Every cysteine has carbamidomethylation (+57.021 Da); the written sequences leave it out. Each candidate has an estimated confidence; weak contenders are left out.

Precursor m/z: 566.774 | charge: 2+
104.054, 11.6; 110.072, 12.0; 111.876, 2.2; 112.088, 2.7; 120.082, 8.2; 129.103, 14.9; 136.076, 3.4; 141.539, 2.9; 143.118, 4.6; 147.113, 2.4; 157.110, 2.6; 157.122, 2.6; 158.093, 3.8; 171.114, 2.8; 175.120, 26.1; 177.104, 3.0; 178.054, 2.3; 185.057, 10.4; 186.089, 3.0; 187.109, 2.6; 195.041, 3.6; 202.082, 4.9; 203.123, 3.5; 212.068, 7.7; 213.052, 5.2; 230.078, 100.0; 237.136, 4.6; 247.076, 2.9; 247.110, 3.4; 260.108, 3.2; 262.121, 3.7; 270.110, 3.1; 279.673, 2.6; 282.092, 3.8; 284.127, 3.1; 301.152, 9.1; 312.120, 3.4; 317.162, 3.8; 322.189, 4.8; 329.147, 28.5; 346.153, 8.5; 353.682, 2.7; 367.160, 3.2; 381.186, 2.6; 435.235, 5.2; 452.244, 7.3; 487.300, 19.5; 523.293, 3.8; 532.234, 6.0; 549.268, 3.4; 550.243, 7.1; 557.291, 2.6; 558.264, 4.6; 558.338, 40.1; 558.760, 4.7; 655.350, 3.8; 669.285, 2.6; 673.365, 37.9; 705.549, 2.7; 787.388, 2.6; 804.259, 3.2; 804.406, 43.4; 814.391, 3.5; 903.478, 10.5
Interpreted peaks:
m/z 104.054: imm M
m/z 112.088: imm R-17
m/z 157.110: y1-18
m/z 158.093: y1-17
m/z 175.120: y1
m/z 202.082: a2
m/z 212.068: b2-18
m/z 213.052: b2-17
m/z 230.078: b2
m/z 247.076: internal MD
m/z 279.673: y5^2
m/z 284.127: internal DAP
m/z 301.152: a3
m/z 312.120: b3-17
m/z 329.147: b3
m/z 452.244: y8^2
m/z 487.300: y4
m/z 558.264: precursor-17^2
m/z 558.338: y5
m/z 558.760: precursor-17^2+i
m/z 655.350: y6-18
m/z 673.365: y6
m/z 804.406: y7
m/z 903.478: y8
Rank 1: DNVMDAPSKR, probability 99%
Modified residues: none
Chemical formula: C45H77N15O17S
Intensity explained: 69%
Precursor neutral mass: 1131.533 Da

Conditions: Sample origin: Marchantia polymorpha. Protein digestion was performed with trypsin. Instrument used: Q Exactive. Fragmentation used: HCD.